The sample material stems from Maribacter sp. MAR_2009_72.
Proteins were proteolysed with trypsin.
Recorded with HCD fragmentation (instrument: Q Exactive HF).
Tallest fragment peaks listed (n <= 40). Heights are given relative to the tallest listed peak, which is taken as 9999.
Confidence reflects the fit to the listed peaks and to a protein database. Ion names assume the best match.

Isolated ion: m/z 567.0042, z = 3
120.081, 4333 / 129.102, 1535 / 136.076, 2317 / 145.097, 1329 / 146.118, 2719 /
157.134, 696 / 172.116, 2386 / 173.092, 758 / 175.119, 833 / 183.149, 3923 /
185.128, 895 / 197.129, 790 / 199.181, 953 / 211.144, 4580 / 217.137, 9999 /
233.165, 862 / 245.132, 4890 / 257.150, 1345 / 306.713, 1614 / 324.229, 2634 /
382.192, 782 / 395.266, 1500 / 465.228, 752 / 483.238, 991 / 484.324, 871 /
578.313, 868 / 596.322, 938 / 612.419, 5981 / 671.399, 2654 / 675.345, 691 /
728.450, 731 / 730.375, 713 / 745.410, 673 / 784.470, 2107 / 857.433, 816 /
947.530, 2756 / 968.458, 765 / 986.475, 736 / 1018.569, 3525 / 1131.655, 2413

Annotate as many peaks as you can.
| m/z | ion |
|---|---|
| 612.419 | y5 |
| 306.713 | y5++ |
| 784.470 | y7 +GD |
| 947.530 | y8 +Y |
| 1018.569 | y9 +A |
| 1131.655 | y10 +I |
| 671.399 | y12++ +PI |
| 245.132 | b2 +MI |
| 129.102 | y1-H2O |
| 217.137 | a2 |
| 157.134 | int(IA-CO) |
| 183.149 | int(LP-CO) |
| 185.128 | int(IA) |
| 197.129 | int(PV) |
| 211.144 | int(LP) |
| 324.229 | int(ILP) |
| 395.266 | int(PIIA) |
| 136.076 | immonium Y |

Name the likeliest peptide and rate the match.
MILPIIAYGDPVLRK, 99%

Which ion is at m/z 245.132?
At m/z 245.132 the ion is b2, which denotes the first 2 residues (MI), charge 1+.